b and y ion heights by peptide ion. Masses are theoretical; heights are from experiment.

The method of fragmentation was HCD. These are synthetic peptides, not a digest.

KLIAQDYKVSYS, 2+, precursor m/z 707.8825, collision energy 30
106.050 5 y1+
242.186 51 b2+
269.113 78 y2+
355.270 100 b3+
356.145 24 y3+
426.307 49 b4+
455.214 15 y4+
480.779 7 b8++
530.313 54 b9++
554.366 32 b5+
573.830 54 b10++
583.309 37 y5+
655.361 56 b11++
669.393 63 b6+
746.372 46 y6+
832.456 63 b7+
861.399 29 y7+
960.551 56 b8+
989.457 29 y8+
1059.620 66 b9+
1146.652 20 b10+
1173.579 63 y10+
1286.663 24 y11+

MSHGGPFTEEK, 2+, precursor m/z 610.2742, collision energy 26
147.113 10 y1+
276.155 14 y2+
356.139 14 b3+
470.182 3 b5+
501.238 100 y9++
544.754 24 y10++
750.367 3 y6+
807.388 10 y7+
864.410 38 y8+
944.393 7 b9+
1001.469 7 y9+
1073.436 7 b10+
1088.501 3 y10+

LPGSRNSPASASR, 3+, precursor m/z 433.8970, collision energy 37
175.119 17 y1+
211.144 2 b2+
262.151 4 y2+
294.659 4 y6++
333.188 7 y3+
420.220 31 y4+
473.247 3 y9++
484.251 1 b10++
491.257 22 y5+
516.763 11 y10++
545.273 100 y11++
588.310 24 y6+
593.800 67 y12++
675.342 9 y7+
789.385 10 y8+

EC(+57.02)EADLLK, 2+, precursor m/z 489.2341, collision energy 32
147.113 61 y1+
260.197 49 y2+
290.081 14 b2+
373.281 33 y3+
419.123 1 b3+
424.713 16 y7++
488.308 39 y4+
559.345 75 y5+
605.187 2 b5+
688.388 100 y6+
848.418 8 y7+

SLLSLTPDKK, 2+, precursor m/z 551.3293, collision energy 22
201.123 80 b2+
275.208 40 y2+
314.207 20 b3+
451.271 100 y8++
487.287 20 y4+
588.335 40 y5+
788.451 80 y7+
901.535 60 y8+

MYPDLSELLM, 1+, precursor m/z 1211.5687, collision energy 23
295.111 2 b2+
507.191 2 b4+
620.275 16 b5+
705.385 2 y6+
707.307 11 b6+
820.412 1 y7+
836.349 26 b7+
917.465 72 y8+
949.434 92 b8+
1062.518 100 b9+
1080.528 3 y9+

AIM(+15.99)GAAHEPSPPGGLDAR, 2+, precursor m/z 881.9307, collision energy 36
175.119 8 y1+
185.128 4 b2+
246.156 44 y2+
361.183 3 y3+
460.222 5 b5+
531.260 4 b6+
588.310 4 y6+
616.790 4 b13++
668.318 10 b7+
685.363 7 y7+
782.416 23 y8+
797.361 5 b8+
869.448 4 y9+
966.500 100 y10+
1095.543 17 y11+
1232.602 11 y12+
1303.639 6 y13+

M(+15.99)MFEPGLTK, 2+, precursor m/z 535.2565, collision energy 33
147.113 10 y1+
248.160 16 y2+
279.083 22 b2+
361.245 3 y3+
418.266 5 y4+
426.152 9 b3+
515.319 100 y5+
555.194 2 b4+
644.361 12 y6+
791.430 37 y7+
922.470 4 y8+